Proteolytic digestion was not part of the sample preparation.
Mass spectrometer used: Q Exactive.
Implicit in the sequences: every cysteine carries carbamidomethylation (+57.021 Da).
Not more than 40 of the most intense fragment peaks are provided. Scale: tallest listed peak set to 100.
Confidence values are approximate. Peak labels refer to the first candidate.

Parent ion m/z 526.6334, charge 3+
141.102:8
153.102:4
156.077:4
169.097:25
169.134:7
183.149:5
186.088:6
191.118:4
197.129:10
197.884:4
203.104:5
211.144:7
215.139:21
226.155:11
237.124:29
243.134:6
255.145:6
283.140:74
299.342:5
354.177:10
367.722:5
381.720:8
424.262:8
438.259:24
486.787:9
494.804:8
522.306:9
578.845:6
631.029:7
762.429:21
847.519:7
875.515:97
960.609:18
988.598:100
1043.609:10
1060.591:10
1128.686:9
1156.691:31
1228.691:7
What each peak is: 237.12 is y2 +FA | 211.14 is b2 +IP | 875.52 is b7 | 438.26 is b7++ | 988.60 is b8 +L | 494.80 is b8++ | 1156.69 is b10 +PA | 578.85 is b10++ | 183.15 is a2 | 847.52 is a7 | 960.61 is a8 | 1128.69 is a10 | 141.10 is internal PA-CO | 169.10 is internal PA | 169.13 is internal PV-CO | 186.09 is internal AN | 197.13 is internal PV | 283.14 is internal PAN | 354.18 is internal PANA | 762.43 is internal PVYRFV
Call: IPVYRFVLPANAFA (strong, 90%)
Modifications: none | Theoretical neutral mass: 1576.8766 Da | Precursor mass error: +1.1 ppm | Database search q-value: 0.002 | From protein: Platelet glycoprotein 4 (Cd36, Q08857) | Precursor neutral mass: 1576.878 Da | Order taken from the database: I1-P2, V3-V7, P9-A10, N11-A12, F13-A14